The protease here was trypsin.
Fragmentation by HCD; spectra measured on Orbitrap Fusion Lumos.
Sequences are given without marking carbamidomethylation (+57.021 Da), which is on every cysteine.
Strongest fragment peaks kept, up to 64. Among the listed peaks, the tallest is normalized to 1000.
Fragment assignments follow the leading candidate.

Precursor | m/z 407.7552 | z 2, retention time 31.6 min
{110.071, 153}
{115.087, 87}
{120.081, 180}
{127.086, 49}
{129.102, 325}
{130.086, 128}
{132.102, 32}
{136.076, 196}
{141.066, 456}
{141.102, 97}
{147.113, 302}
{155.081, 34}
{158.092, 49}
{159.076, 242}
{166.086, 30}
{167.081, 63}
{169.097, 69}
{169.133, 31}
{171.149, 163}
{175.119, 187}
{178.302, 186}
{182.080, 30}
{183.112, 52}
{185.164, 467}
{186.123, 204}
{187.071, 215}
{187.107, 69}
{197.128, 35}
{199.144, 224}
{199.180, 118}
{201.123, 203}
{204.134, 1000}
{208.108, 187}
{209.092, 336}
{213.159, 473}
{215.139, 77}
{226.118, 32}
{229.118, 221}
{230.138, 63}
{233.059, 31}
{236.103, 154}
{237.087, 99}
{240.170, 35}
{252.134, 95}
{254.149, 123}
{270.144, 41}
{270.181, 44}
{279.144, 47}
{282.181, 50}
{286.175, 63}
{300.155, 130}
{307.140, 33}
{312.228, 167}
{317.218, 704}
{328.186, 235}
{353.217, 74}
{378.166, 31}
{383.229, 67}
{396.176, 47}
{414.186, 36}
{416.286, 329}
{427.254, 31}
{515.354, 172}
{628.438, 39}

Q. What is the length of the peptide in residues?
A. Number of residues: 8.

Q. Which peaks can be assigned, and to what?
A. 129.10 is y(1)-H2O, 130.09 is y(1)-NH3, 147.11 is y(1), 159.08 is a(2), 186.12 is y(2)-H2O, 187.07 is b(2), 187.11 is y(2)-NH3, 204.13 is y(2), 270.18 is internal VLG, 300.16 is b(3), 312.23 is internal LVV, 317.22 is y(3), 328.19 is internal DLV, 416.29 is y(4), 427.25 is internal DLVV, 515.35 is y(5), 628.44 is y(6)

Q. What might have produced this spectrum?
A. ADLVVLGK
Confidence in the match: very high
Not ruled out: nothing close

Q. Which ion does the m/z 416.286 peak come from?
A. m/z 416.286 corresponds to y(4), i.e. the last 4 residues (VLGK), charge 1+.